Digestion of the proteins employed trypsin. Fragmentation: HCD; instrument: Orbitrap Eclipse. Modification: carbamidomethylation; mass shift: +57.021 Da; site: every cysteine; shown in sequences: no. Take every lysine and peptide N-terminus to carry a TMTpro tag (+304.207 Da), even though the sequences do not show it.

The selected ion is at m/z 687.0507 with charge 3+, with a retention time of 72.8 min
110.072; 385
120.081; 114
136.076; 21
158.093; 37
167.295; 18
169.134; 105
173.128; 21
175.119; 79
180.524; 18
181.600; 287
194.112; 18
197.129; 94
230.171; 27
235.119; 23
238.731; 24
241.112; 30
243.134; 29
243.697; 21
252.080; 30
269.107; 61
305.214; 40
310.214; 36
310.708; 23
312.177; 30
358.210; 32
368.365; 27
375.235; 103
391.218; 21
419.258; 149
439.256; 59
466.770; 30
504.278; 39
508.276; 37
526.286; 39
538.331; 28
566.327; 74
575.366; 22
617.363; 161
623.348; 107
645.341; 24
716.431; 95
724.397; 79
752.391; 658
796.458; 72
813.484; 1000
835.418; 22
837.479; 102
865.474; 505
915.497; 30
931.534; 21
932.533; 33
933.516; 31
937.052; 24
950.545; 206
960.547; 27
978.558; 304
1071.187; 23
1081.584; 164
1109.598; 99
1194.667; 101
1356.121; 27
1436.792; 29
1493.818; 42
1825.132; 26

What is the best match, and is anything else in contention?
NFGELLMHPVLESLR, probability 99%

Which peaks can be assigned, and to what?
y7+ 813.484; b4+ 752.391; b5+ 865.474; imm(H) 110.072; b6+ 978.558; y8+ 950.545; y9+ 1081.584; y5+ 617.363; b1+ 419.258; imm(F) 120.081; b3+ 623.348; PV-CO internal 169.134; y3+ 375.235; a5+ 837.479; y10+ 1194.667; b7+ 1109.598; y6+ 716.431; PV internal 197.129; a4+ 724.397; y1+ 175.119; b2+ 566.327; y7-NH3+ 796.458; MH internal 269.107; PVLE internal 439.256; y13+ 1493.818; intact tag 305.214; PVLES internal 526.286; y4+ 504.278; y1-NH3+ 158.093; PVL internal 310.214; y8-H2O+ 932.533; y3-NH3+ 358.210; y8-NH3+ 933.516; y8-H2O++ 466.770; MH-CO internal 241.112; EL internal 243.134; y12+ 1436.792; a2+ 538.331; b6-H2O+ 960.547; HP internal 235.119

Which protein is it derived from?
26S proteasome non-ATPase regulatory subunit 13 (Psmd13, Q9WVJ2), residues 212 to 226.

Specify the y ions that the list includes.
y1, y3, y4, y5, y6, y7, y8, y9, y10, y12 and y13.

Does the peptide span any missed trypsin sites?
There are none.

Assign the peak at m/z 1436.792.
m/z 1436.792 corresponds to y12+, i.e. the last 12 residues (ELLMHPVLESLR), charge 1+.